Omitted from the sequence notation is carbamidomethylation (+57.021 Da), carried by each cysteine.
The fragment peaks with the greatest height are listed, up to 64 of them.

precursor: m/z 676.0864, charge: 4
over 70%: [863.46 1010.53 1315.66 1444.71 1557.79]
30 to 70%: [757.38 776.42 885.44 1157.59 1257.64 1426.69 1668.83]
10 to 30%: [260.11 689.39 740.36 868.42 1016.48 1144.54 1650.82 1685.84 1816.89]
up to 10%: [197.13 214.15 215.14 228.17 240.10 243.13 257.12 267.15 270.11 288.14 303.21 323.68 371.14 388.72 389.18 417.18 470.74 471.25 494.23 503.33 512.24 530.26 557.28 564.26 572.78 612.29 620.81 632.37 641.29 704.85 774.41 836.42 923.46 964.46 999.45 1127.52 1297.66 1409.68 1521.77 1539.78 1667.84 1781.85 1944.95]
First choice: VKENSAQQMQIEGTFFSSGETVKR (prob. 99%)
PTMs: none | Elemental formula: C115H185N33O40S | Precursor mass error: -0.5 ppm | Matched intensity: 88% | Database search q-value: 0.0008 | Source protein: Vitellogenin (NEMVEDRAFT_v1g205229, A7S177) | Location: 1126-1149 | Order not fixed by the main ion series: V1-K2, E3-N4, S5-Q7, G13-T14, T21-V22, K23-R24
Peak identities:
303.21 y2
503.33 y4
632.37 y5
689.39 y6
776.42 y7
388.72 y7^2
863.46 y8
1010.53 y9
1157.59 y10
1315.66 y12
1444.71 y13
1557.79 y14
1685.84 y15
1816.89 y16
1944.95 y17
228.17 b2
471.25 b4
757.38 b7
885.44 b8
1016.48 b9
1144.54 b10
572.78 b10^2
1257.64 b11
1297.66 y12-18
1426.69 y13-18
1539.78 y14-18
1667.84 y15-18
1668.83 y15-17
964.46 y17-17^2
740.36 b7-17
868.42 b8-17
999.45 b9-17
1127.52 b10-17
564.26 b10-17^2
215.14 IE-28 internal
243.13 IE internal
257.12 QQ internal
260.11 QM internal

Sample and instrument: The sample comes from Nematostella vectensis. The sample was digested using trypsin. The measurements were made on Q Exactive. Multiply charged fragments may be listed at their singly charged m/z, since the data were charge-deconvoluted.